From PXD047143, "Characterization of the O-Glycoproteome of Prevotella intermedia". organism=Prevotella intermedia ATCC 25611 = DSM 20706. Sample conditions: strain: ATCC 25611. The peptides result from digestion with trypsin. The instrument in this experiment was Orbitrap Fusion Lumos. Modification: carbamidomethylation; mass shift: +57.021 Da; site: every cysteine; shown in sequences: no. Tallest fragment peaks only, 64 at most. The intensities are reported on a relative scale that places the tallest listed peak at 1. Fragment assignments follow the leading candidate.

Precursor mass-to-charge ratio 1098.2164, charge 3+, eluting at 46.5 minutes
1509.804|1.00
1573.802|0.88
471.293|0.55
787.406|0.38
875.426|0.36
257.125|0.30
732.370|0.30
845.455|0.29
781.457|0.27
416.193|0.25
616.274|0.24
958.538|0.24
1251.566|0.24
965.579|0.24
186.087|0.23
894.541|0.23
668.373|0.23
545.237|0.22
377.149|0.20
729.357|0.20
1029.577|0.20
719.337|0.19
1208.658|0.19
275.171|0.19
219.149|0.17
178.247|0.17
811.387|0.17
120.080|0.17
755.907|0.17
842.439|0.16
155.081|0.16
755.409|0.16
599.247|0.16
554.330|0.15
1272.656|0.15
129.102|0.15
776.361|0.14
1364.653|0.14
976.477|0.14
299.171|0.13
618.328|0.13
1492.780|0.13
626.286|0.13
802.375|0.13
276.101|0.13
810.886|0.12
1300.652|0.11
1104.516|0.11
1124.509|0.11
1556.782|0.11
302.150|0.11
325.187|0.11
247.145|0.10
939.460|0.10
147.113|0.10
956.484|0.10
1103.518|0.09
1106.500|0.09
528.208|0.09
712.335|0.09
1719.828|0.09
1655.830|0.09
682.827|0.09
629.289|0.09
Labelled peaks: 147.113 (y1 +K), 275.171 (y3 +GA), 471.293 (y5 +PV), 618.328 (y6 +M[Oxidation]), 732.370 (y7 +N), 845.455 (y8 +L), 958.538 (y9 +L), 1029.577 (y10 +A), 1272.656 (y12 +NE), 1573.802 (y15 +PGF), 787.406 (y15(2+)), 247.145 (b2 +VF), 719.337 (b6), 776.361 (b7 +G), 875.426 (b8 +V), 976.477 (b9 +T), 1251.566 (b11 +M[Oxidation]Q), 626.286 (b11(2+)), 1364.653 (b12 +I), 682.827 (b12(2+)), 810.886 (b15(2+) +GQA), 1719.828 (b16 +V), 129.102 (y1-H2O), 554.330 (y6-CH4SO), 668.373 (y7-CH4SO), 781.457 (y8-CH4SO), 894.541 (y9-CH4SO), 965.579 (y10-CH4SO), 1208.658 (y12-CH4SO), 1509.804 (y15-CH4SO), 1556.782 (y15-NH3), 755.409 (y15-CH4SO(2+)), 956.484 (y19-NH3(2+)), 1300.652 (b12-CH4SO), 802.375 (b15-NH3(2+)), 1655.830 (b16-CH4SO), 219.149 (a2), 155.081 (PG internal), 186.087 (GQ internal), 257.125 (GQA internal), 276.101 (M[Oxidation]Q internal), 299.171 (QIG internal), 302.150 (PGF internal), 325.187 (AVPG internal), 377.149 (TM[Oxidation]Q internal), 416.193 (PGFN internal), 545.237 (PGFNE internal), 616.274 (PGFNEA internal), 120.080 (Imm-F), 755.907 (y15-CH4SO(2+) 13C), 811.387 (b15(2+) 13C)
Leading candidate: VFDKNDGVTM[Oxidation]QIGQAVPGFNEALLNM[Oxidation]PVGAK (secure)
Modifications: oxidation on M10 and oxidation on M26
Calculated monoisotopic mass: 3291.6268 Da
Explained intensity: 87%
Neutral mass: 3291.627 Da
Order not shown by the fragments: V1-F2, D3-D6, M10-Q11, G13-A15, P17-F19, N20-E21, P27-V28, G29-A30